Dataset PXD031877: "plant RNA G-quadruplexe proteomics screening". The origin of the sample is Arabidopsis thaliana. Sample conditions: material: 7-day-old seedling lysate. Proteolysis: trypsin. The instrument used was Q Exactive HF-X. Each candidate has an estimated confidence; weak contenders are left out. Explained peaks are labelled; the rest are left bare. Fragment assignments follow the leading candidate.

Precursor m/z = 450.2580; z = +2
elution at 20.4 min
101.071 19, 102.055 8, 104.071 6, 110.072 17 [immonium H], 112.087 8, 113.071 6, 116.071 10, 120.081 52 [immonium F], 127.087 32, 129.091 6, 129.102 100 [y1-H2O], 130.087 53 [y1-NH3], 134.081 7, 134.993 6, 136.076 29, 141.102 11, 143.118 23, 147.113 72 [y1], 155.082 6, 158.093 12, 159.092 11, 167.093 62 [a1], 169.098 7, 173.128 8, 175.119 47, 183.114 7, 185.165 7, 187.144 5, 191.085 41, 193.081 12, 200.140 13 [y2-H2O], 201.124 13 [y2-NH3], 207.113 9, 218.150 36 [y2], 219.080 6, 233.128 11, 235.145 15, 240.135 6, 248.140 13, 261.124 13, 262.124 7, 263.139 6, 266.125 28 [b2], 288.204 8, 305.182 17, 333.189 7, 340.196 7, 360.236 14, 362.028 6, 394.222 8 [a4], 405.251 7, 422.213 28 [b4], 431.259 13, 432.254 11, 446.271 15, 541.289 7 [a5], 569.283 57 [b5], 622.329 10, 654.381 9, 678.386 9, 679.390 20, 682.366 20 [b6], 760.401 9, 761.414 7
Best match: [+57.0215]-HAGVFIAK (low, 40%) / H[+57.0215]AGVFIAK (very low, 30%)
Localization is not certain.
Observed mass: 898.501 Da